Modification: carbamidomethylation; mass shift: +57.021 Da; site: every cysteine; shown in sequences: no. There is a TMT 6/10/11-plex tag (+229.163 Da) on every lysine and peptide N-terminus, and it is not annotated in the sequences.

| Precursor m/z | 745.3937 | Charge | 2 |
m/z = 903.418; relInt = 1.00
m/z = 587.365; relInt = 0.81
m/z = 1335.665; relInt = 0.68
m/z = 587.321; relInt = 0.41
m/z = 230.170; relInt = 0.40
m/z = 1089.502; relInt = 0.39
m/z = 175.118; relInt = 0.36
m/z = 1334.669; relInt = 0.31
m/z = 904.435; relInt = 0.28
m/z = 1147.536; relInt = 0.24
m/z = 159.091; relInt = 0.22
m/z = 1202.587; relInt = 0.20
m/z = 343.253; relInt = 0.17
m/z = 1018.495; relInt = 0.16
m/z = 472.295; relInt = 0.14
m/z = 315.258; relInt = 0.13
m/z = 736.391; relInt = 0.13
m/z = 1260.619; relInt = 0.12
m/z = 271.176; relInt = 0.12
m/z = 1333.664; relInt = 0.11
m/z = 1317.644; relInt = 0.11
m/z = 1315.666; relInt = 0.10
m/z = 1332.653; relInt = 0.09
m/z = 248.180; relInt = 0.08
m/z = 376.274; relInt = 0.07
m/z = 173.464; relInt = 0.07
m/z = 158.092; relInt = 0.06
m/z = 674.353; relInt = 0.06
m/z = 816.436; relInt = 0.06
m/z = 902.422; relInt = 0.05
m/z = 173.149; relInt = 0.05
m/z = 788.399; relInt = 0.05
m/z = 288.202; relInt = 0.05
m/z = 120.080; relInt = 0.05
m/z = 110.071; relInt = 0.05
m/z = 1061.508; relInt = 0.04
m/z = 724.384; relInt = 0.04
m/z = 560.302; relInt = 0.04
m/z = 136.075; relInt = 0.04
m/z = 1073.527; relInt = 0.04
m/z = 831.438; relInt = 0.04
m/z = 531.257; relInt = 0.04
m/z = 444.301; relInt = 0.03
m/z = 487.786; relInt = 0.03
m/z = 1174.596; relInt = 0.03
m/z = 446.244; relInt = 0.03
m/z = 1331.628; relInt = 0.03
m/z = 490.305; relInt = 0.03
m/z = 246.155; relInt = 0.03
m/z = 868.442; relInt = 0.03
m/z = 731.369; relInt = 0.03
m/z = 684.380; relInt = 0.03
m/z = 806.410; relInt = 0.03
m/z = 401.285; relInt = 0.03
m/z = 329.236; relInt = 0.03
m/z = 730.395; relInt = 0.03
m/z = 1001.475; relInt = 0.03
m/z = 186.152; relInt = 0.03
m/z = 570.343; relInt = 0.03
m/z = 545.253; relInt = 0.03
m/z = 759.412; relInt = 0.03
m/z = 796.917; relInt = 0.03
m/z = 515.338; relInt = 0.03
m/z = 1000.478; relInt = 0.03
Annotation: y1 +R 175.118; y2 +L 288.202; y3 +I 401.285; y4 +W 587.365; y6 +GD 759.412; y7 +G 816.436; y9 +N(+0.98)S 1018.495; y10 +E 1147.536; b1 +L 343.253; b2 +E 472.295; b3 +N(+0.98) 587.321; b4 +S 674.353; b5 +G 731.369; b6 +G 788.399; b7 +D 903.418; b8 +W 1089.502; b9 +I 1202.587; b10 +L 1315.666; y1-NH3 158.092; y2-NH3 271.176; y4-NH3 570.343; y5-H2O 684.380; y9-H2O 1000.478; y9-NH3 1001.475; a1 315.258; a2 444.301; a8 1061.508; a9 1174.596; p-H2O(2+) 736.391; imm W 159.091; tag ion 230.170
Interpretation: LEN(+0.98)SGGDWILR - very strong, 98%
PTMs: deamidation on N3 | Formula: C63[13C]4H105N16[15N]O21 | Calculated mass: 1488.7775 Da | Error: -3.2 ppm | Share of listed intensity explained: 67% | Backbone bonds with an ion: 10 of 10 | Taxon: Chaetomium thermophilum

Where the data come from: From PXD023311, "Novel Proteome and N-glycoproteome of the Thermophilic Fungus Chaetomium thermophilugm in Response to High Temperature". In terms of species, the sample is from Thermochaetoides thermophila. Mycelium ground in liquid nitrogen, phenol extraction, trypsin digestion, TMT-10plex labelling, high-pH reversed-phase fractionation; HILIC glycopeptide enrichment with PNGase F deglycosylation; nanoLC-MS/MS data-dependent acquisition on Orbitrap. Sample conditions: strain: CGMCC 3.17990; material: mycelium; medium: CCM medium; time: 3 days growth; temperature: 30, 50 and 55 °C mixed in one TMT set; fraction: 11. The protein sample was treated with trypsin for digestion. The instrument was Q Exactive Plus, and the fragmentation method was HCD.